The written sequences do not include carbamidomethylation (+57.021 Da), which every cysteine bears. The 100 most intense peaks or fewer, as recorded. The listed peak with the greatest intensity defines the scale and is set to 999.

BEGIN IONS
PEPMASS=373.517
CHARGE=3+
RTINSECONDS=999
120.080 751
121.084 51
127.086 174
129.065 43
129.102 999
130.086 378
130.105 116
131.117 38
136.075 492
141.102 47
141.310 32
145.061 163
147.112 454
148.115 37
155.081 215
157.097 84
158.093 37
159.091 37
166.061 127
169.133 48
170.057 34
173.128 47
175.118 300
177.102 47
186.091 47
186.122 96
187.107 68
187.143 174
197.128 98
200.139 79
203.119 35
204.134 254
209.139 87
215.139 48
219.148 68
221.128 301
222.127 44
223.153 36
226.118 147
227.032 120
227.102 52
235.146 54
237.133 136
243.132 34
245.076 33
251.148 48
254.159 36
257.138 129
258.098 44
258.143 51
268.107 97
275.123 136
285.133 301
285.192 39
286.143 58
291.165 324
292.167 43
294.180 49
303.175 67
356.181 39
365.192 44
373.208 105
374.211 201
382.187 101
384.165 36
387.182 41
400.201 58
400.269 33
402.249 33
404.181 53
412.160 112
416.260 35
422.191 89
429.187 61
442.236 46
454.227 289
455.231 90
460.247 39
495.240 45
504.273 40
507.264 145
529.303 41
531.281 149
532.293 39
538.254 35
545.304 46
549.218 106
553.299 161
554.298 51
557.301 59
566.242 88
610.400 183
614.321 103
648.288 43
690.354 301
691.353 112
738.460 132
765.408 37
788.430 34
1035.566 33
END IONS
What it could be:
  [+43.0058]-TFHHVYSGK (strong)
PTMs: carbamylation on the N-terminus
Molecular formula: C51H71N15O14
Intensity explained: 47%
Protein match: Nucleolar RNA helicase 2 (DDX21, Q9NR30)
Precursor neutral mass: 1117.529 Da
Order taken from the database: F2-H3
Fragment matches:
| m/z | ion |
|---|---|
| 120.080 | immonium F |
| 121.084 | immonium F iso1 |
| 129.102 | y1-18 |
| 130.086 | y1-17 |
| 130.105 | y1-18 iso1 |
| 136.075 | immonium Y |
| 145.061 | b1 |
| 147.112 | y1 |
| 148.115 | y1 iso1 |
| 186.122 | y2-18 |
| 187.107 | y2-17 |
| 204.134 | y2 |
| 291.165 | y3 |
| 292.167 | y3 iso1 |
| 422.191 | internal FHH |
| 429.187 | b3 |
| 454.227 | y4 |
| 455.231 | y4 iso1 |
| 538.254 | a4 |
| 553.299 | y5 |
| 554.298 | y5 iso1 |
| 566.242 | b4 |
| 690.354 | y6 |
| 691.353 | y6 iso1 |

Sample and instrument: Sample origin: Homo sapiens. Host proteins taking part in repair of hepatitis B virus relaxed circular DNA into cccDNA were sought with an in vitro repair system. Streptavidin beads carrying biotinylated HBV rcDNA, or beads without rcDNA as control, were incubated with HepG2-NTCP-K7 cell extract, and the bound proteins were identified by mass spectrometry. Sample conditions: strain: HepG2-NTCP-K7; material: cell extract; time: 5 min; extract: streptavidin bead pull-down, urea elution. Digestion protease: trypsin. Fragment spectra were generated by HCD and measured on Orbitrap Exploris 480.